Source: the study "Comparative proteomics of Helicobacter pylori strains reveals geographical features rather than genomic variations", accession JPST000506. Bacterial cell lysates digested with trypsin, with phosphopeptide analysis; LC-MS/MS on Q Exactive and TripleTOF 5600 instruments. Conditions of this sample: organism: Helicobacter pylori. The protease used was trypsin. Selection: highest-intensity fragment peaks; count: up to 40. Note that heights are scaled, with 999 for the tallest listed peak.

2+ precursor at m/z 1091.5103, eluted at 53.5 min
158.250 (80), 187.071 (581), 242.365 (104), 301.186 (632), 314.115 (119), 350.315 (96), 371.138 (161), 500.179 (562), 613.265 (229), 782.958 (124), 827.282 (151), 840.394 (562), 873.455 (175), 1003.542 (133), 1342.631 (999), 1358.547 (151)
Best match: C(pyrocam)GLGELNIPENEPGSSIMPGK
How sure: tentative
Neutral mass: 2181.006 Da
Peak annotations: 1342.631: y13; 301.186: y3; 187.071: int. GE; 500.179: b5; 840.394: b8; 613.265: b6; 873.455: y9; 371.138: b4; 314.115: b3